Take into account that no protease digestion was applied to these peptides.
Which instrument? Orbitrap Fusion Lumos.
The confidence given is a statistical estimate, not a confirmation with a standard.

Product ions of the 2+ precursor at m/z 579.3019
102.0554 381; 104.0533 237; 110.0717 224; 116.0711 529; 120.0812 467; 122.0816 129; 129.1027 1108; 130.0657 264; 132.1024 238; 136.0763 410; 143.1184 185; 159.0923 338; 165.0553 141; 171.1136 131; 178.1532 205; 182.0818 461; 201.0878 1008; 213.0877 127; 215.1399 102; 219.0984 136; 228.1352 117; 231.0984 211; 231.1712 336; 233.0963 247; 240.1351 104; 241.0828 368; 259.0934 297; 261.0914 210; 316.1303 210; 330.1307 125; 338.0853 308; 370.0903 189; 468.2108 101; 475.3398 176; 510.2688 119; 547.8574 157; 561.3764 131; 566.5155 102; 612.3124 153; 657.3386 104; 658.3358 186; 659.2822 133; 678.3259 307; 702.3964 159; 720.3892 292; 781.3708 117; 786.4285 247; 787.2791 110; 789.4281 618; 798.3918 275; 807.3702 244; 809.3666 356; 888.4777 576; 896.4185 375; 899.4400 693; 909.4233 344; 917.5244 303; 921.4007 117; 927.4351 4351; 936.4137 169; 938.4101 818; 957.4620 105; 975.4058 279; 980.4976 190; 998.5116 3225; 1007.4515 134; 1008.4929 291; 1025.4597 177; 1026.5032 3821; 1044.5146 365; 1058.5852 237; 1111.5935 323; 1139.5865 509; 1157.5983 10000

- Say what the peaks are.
  132.1024 → y1
231.1712 → y2
702.3964 → y5
789.4281 → y6
917.5244 → y7
241.0828 → b2
612.3124 → b5
798.3918 → b6
927.4351 → b7
1026.5032 → b8
781.3708 → b6-NH3
909.4233 → b7-H2O
1008.4929 → b8-H2O
213.0877 → a2
899.4400 → a7
998.5116 → a8
1157.5983 → p
102.0554 → imm(E)
159.0923 → imm(W)

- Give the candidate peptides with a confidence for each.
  {"[Gln->pyro-Glu]-QEKSRWEVL": 0.99}

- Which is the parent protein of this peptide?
  RAB6-interacting golgin (GORAB, Q5T7V8), residues 141 to 149.

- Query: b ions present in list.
  b2, b5, b6, b7 and b8.

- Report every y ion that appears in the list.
  y1, y2, y5, y6 and y7.